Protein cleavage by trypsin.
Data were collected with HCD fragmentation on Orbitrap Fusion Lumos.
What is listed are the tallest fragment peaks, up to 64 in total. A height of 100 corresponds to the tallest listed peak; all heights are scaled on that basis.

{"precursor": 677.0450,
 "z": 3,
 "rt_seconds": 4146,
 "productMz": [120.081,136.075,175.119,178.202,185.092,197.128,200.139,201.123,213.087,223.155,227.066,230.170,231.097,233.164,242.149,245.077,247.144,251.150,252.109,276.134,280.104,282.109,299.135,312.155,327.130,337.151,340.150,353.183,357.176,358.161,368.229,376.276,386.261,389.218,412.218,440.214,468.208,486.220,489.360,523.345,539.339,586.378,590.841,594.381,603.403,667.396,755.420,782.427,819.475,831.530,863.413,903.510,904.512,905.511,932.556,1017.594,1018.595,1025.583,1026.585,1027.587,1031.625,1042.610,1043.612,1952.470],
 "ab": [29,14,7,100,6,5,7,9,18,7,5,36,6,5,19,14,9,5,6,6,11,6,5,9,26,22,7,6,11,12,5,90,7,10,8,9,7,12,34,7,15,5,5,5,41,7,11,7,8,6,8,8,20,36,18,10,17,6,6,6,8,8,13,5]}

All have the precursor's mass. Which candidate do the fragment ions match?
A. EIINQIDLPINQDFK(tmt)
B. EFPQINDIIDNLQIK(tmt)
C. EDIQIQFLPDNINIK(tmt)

Best fit: C
Matching the b and y ions to the spectrum gives 2 for A, 2 for B and 7 for C.

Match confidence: 0.99
Ion assignments: 376.28 y1, 603.40 y3, 230.17 tag ion, 489.36 y2, 120.08 imm F, 327.13 PDN internal, 245.08 b2, 486.22 b4, 358.16 b3, 357.18 DIQ internal, 389.22 IQF internal, 440.21 LPDN internal, 1042.61 y7, 468.21 b4-H2O, 340.15 b3-H2O, 1027.59 y7-NH3 M+2, 1026.59 y7-NH3 M+1, 1025.58 y7-NH3, 227.07 b2-H2O, 586.38 y3-NH3